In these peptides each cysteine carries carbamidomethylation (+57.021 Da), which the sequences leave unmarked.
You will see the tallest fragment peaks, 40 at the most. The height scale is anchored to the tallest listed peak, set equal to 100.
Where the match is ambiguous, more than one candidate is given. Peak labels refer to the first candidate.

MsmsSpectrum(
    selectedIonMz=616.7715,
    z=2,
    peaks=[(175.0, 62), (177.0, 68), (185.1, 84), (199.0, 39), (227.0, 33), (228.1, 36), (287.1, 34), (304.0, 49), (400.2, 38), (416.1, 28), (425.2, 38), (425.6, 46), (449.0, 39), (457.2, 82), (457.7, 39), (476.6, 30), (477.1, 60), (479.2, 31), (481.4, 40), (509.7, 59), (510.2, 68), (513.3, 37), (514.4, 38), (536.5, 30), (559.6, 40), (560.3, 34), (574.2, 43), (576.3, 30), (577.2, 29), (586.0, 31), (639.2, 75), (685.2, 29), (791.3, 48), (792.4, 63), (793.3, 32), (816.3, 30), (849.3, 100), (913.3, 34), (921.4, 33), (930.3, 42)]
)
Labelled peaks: 175.0 = y(1); 574.2 = y(4); 816.3 = y(6); 913.3 = y(7); 457.2 = y(7)²⁺; 685.2 = y(5)-H2O; 177.0 = a(2)
Likeliest peptide: GFDPLEHM[Oxidation]DR - very strong
Chemical formula: C52H77N15O18S
Monoisotopic mass: 1231.5292 Da
Precursor mass error: -0.6 ppm
Share of listed intensity explained: 19%
Cleavages seen: 4 of 9
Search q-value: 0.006
Organism: Trichodesmium erythraeum

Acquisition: The sample is from Trichodesmium erythraeum IMS101. The sample: strain: IMS101. The peptides come from proteins digested with trypsin. The instrument was Orbitrap Fusion. Fragment masses are of low resolution, good to about 0.5 m/z.